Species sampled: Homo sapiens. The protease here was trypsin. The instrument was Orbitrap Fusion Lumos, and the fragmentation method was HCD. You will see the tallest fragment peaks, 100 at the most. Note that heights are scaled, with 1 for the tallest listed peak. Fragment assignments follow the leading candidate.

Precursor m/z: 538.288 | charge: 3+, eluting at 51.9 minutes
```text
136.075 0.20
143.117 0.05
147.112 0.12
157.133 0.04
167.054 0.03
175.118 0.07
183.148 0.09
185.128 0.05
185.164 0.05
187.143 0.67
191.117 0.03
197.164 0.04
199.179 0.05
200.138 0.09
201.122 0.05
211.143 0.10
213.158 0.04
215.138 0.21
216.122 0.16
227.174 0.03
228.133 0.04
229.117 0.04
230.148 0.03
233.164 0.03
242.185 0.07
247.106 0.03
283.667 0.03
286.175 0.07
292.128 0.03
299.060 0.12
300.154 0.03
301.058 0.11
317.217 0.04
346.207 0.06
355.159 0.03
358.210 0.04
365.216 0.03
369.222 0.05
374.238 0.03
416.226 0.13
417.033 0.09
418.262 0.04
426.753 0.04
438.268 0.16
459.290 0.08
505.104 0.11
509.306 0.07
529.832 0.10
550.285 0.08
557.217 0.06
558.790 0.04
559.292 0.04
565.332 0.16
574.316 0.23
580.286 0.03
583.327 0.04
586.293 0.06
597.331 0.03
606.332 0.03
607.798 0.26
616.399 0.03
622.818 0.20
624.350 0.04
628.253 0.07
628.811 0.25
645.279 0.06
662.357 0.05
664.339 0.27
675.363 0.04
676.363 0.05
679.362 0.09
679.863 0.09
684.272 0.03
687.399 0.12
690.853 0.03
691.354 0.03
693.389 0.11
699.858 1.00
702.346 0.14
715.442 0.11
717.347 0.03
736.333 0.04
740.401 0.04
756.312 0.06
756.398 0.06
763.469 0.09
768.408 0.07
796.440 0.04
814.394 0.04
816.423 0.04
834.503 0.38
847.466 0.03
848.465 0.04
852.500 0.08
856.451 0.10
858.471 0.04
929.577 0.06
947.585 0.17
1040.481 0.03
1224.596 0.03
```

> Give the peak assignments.
175.118 y1 +R | 715.442 y7 | 852.500 y8 +H | 426.753 y8++ | 550.285 y10++ +SC(+57.02) | 607.798 y11++ +D | 664.339 y12++ +I | 699.858 y13++ +A | 756.398 y14++ +L | 215.138 b2 +TL | 286.175 b3 +A | 690.853 y13-H2O++ | 187.143 a2 | 300.154 int AID | 691.354 y13-H2O++ isotope

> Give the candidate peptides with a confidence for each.
TLAIDSC(+57.02)HGTVVALR
Estimated probability: 0.99

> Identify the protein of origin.
Sialate O-acetylesterase (SIAE, Q9HAT2), residues 465 to 479.

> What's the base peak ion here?
You are looking at y13++ at m/z 699.858, which corresponds to the last 13 residues (AIDSCHGTVVALR), charge 2+.